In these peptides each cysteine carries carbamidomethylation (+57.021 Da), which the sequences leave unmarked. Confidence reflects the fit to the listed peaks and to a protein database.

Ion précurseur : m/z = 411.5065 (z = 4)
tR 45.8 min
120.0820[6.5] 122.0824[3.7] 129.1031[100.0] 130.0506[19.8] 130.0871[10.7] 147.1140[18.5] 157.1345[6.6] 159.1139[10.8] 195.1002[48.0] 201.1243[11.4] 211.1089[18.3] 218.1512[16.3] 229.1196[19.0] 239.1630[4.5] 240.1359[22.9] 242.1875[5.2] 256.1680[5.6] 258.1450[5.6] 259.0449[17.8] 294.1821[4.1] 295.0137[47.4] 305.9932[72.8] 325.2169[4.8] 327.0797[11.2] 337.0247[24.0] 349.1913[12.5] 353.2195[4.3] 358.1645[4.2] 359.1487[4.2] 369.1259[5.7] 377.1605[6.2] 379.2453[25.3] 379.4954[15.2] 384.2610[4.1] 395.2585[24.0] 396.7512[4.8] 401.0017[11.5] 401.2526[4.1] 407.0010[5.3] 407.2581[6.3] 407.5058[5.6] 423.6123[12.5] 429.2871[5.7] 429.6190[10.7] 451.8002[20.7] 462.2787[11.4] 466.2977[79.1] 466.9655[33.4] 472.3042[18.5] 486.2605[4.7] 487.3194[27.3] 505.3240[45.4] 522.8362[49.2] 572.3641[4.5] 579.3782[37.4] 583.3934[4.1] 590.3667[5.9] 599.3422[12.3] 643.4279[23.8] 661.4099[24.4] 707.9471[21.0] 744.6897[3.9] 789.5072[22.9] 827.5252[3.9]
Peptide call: (ac)-SVEKIAAIKAKIMAK, very strong, 99%
PTMs: acetylation on the N-terminus
Error: +7.1 ppm
Backbone bonds with an ion: 14 of 14
From protein: Parafibromin (CDC73, Q6P1J9)
Residues: 178-192
Protein's organism: Homo sapiens
Stretches of unproven order: none
Marked peaks: 147.11: y1, 218.15: y2, 349.19: y3, 462.28: y4, 590.37: y5, 661.41: y6, 789.51: y7, 395.26: y7(2+), 451.80: y8(2+), 487.32: y9(2+), 325.22: y9(3+), 522.84: y10(2+), 579.38: y11(2+), 643.43: y12(2+), 429.29: y12(3+), 707.95: y13(2+), 472.30: y13(3+), 505.32: y14(3+), 379.25: y14(4+), 130.05: b1, 229.12: b2, 358.16: b3, 486.26: b4, 599.34: b5, 129.10: y1-H2O, 130.09: y1-NH3, 211.11: b2-H2O, 201.12: a2, 407.00: prec-H2O(4+), 240.14: int. EK-H2O, 242.19: int. KI, 256.17: int. IAA, 258.15: int. EK, 384.26: int. KIAA, 379.50: y14(4+) 13C

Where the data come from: The sample was sourced from Homo sapiens. How were the ions fragmented? By HCD.